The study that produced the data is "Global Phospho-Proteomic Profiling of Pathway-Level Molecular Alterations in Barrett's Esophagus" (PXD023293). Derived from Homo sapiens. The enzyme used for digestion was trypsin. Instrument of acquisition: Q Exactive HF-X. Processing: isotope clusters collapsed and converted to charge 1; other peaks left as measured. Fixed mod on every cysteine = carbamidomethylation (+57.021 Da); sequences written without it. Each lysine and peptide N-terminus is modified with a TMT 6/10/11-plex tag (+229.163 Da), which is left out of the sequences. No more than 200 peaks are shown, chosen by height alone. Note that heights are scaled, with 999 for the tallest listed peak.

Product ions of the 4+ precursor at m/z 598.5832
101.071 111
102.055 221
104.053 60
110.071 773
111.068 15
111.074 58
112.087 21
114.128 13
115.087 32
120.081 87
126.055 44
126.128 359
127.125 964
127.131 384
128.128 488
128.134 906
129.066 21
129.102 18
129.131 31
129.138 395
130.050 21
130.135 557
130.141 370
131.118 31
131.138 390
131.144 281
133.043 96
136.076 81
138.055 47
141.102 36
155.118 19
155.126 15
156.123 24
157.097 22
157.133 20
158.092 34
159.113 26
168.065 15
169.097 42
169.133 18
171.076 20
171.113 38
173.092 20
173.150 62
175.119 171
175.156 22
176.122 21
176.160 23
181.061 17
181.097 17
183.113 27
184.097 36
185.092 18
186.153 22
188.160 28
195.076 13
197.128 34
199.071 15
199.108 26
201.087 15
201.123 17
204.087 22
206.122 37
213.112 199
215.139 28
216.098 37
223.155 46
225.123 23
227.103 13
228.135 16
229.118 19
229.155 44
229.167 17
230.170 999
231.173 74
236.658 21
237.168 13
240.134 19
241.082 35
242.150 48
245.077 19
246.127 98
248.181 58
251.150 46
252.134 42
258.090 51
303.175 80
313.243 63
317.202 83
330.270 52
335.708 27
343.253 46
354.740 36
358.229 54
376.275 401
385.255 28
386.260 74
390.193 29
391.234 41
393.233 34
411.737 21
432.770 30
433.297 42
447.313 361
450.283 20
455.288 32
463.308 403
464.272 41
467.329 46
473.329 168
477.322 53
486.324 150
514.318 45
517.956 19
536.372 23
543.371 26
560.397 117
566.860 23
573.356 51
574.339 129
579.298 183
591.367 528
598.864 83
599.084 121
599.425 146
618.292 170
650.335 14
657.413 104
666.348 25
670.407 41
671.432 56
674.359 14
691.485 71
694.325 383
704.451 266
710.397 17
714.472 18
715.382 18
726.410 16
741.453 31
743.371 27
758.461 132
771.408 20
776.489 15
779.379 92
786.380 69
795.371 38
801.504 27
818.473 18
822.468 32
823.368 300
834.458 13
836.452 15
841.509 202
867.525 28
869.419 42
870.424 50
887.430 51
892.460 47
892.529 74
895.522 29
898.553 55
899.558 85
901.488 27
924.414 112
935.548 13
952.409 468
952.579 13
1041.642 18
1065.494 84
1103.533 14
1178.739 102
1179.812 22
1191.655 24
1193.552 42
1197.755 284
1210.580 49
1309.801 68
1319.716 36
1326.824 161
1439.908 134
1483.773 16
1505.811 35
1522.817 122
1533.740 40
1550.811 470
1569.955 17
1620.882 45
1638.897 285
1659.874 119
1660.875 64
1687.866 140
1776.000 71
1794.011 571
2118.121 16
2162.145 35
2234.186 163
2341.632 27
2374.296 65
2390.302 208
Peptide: SFDDEEIQKHLQSK
Probability correct: 99%
Modifications: only the fixed ones | Elemental formula: C97[13C]12H174N23[15N]3O33 | Share of listed intensity explained: 62% | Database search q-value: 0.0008 | Organism: Homo sapiens
Peak annotations: y1 = 376.275, y2 = 463.308, y3 = 591.367, y4 = 704.451, y5 = 841.509, y7 = 1326.824, y8 = 1439.908, b1 = 317.202, b2 = 464.272, b3 = 579.298, b4 = 694.325, b5 = 823.368, b6 = 952.409, b7 = 1065.494, b8 = 1193.552, b9 = 1550.811, b10 = 1687.866, y2-H2O^2+ = 223.155, y3-H2O = 573.356, y3-NH3 = 574.339, y7-NH3 = 1309.801, b11-NH3^2+ = 892.460, a5 = 795.371, a6 = 924.414, a9 = 1522.817, a10 = 1659.874, int(QS) = 216.098, int(IQ) = 242.150, int(DE) = 245.077, int(HL) = 251.150, int(QK) = 486.324, Imm-Q = 101.071, Imm-E = 102.055, Imm-H = 110.071, Imm-F = 120.081, whole tag = 230.170, reporter ion = 126.128, reporter ion = 127.125, reporter ion = 127.131, reporter ion = 128.128, reporter ion = 128.134, reporter ion = 129.131, reporter ion = 129.138, reporter ion = 130.135, reporter ion = 130.141, reporter ion = 131.138, reporter ion = 131.144, Imm-H isotope = 111.074, whole tag isotope = 231.173, a10 isotope = 1660.875